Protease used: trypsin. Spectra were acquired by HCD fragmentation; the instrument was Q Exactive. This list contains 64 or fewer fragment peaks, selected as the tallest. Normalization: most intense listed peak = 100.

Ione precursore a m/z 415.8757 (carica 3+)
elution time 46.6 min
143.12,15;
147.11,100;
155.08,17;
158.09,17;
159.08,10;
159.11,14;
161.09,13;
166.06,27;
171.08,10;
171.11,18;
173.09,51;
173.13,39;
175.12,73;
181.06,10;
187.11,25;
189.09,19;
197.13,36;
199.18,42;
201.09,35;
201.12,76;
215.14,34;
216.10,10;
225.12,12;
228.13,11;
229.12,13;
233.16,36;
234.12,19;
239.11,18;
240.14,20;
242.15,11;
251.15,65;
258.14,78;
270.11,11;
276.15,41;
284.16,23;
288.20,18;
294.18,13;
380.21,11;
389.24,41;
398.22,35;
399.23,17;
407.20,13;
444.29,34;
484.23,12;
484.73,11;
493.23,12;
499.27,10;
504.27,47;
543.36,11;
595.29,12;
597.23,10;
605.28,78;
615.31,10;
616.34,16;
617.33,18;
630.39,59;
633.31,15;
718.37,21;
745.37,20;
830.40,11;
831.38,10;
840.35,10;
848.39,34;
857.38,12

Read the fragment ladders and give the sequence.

A neutral mass of 1244.605 Da follows from the precursor at m/z 415.8757 with charge 3+.

y ions, from the C-terminus, starting at water plus a proton (19.018):
y1 147.11: +128.09 = K
y2 276.15: +129.04 = E
y3 389.24: +113.09 = L/I
y4 504.27: +115.03 = D
y5 633.31: +129.04 = E
y7 848.39: +215.08 = a gap that could be N + T, or Q + S
Last y ion to whole peptide (MH+): 397.22 = a stretch that the mass alone does not identify

Reading the b ions from the N-terminus, with a proton (1.007) as the start:
b(n) 398.22: +397.21 = a stretch that the mass alone does not identify
b(n) 499.27: +101.05 = T
b(n) 857.38: +358.11 = a stretch that the mass alone does not identify
The last b ion falls 370.22 short of MH+ minus water, which corresponds to a stretch that the mass alone does not identify

Given the precursor mass, the b ion at 499.27 and the y ion at 633.31 break bonds that are 114.04 apart: N

So far the sequence reads [gap 397.21]TNEDLEK, with masses in place of the unread parts. L stands for leucine or isoleucine, which have the same mass.

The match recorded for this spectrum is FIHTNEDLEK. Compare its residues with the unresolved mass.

FIH accounts for the 397.21 gap (calc. 397.211).
Peptide mass: 1244.604 Da (calculated).

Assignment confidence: near certain
Assignments: y1 (147.11), y2 (276.15), y3 (389.24), y4 (504.27), y5 (633.31), y7 (848.39), y8^2+ (493.23), b3 (398.22), b4 (499.27), b7 (857.38), y2-18 (258.14), y7-18 (830.40), y7-17 (831.38), y8-18^2+ (484.23), y8-17^2+ (484.73), b3-18 (380.21), b5-18 (595.29), b7-17 (840.35), a2 (233.16)